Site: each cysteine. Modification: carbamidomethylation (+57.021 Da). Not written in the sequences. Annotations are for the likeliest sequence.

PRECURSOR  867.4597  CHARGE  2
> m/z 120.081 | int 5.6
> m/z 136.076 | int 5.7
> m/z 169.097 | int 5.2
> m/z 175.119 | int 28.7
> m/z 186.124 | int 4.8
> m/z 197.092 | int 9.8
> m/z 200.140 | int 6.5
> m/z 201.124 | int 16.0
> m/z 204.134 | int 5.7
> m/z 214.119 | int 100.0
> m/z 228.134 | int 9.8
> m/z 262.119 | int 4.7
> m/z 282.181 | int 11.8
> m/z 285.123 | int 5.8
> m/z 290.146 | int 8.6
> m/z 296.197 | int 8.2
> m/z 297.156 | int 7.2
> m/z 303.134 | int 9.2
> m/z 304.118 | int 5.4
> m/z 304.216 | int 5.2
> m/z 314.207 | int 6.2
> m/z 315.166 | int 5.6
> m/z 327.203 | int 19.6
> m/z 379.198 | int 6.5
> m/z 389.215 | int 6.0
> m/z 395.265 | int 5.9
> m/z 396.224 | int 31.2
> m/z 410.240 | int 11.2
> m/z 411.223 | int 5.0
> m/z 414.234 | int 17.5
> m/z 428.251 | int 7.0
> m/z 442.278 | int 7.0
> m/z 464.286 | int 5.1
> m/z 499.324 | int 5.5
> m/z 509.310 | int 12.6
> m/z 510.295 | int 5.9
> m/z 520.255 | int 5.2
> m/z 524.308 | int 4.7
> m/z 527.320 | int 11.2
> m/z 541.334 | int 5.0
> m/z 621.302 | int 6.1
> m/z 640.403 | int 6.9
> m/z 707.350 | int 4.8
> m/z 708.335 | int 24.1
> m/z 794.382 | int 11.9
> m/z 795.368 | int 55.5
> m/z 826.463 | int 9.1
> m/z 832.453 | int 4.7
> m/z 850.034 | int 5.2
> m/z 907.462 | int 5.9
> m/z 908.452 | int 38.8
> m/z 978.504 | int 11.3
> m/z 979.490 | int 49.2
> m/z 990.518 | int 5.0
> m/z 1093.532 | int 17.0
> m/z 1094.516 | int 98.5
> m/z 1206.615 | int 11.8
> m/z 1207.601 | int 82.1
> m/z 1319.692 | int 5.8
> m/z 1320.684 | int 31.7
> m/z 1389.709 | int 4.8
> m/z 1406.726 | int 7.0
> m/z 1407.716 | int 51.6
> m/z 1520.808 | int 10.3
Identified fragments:
y1: 175.119
y2: 290.146
y3: 389.215
y4: 520.255
y5: 621.302
y6: 708.335
y7: 795.368
y8: 908.452
y9: 979.490
y10: 1094.516
y11: 1207.601
y12: 1320.684
y13: 1407.716
y14: 1520.808
b2: 214.119
b3: 327.203
b4: 414.234
b5: 527.320
b6: 640.403
b8: 826.463
y13-H2O: 1389.709
b2-NH3: 197.092
b4-H2O: 396.224
b5-H2O: 509.310
b5-NH3: 510.295
a2: 186.124
a5: 499.324
internal-NI-CO: 200.140
internal-IS: 201.124
internal-NI: 228.134
internal-ISL-H2O: 296.197
internal-NIS-H2O: 297.156
internal-ISL: 314.207
internal-NIS: 315.166
internal-NISL: 428.251
Interpretation: VNISLLDALSSTMVN(+0.98)R (prob. 99%)
Modifications: deamidation on N15 | Mass error: +1.1 ppm | Bond coverage: 14 of 15 | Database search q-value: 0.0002 | Protein match: Thylakoid-associated protein slr0729 (slr0729, P72673) | Protein positions: 73-88 | Protein's organism: Synechocystis sp. | Precursor neutral mass: 1732.905 Da | Residues whose order the peaks leave open: V1-N2

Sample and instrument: The sample was obtained from Synechocystis sp. PCC 6803 substr. GT-I. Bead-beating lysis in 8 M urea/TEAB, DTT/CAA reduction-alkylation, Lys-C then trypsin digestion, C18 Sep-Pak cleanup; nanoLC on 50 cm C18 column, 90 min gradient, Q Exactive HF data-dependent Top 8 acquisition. Conditions of this sample: strain: PCC 6803 substrain GT-I; material: cells; medium: BG-11; setting: turbidostat photobioreactor, artificial day-night light regime, 7% CO2. The enzyme used for digestion was trypsin. Spectra were recorded on Q Exactive HF using HCD fragmentation.